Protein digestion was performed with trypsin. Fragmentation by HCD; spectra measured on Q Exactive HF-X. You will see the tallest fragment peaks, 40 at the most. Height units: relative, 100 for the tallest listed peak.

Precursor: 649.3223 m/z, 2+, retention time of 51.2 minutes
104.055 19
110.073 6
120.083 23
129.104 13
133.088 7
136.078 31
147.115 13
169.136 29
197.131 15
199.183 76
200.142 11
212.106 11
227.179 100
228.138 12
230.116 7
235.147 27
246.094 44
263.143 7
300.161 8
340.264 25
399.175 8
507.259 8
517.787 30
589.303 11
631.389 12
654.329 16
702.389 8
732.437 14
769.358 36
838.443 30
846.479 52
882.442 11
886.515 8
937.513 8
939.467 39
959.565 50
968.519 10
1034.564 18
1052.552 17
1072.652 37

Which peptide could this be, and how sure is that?
MNLGIDFSSGTR - 99%

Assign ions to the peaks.
Imm-M at 104.055, Imm-F at 120.083, b2 at 246.094, b4-NH3 at 399.175, y5 at 507.259, y6 at 654.329, y7 at 769.358, y8 at 882.442, y9 at 939.467, y10 at 1052.552
Further peaks fit a co-eluting peptide: ILIINTGVQSIK, 2+, precursor 649.91. Ions: y1 at 147.115, b2 at 227.179, b3 at 340.264, y6 at 631.389, y7 at 732.437, y8 at 846.479, y9 at 959.565, y10 at 1072.652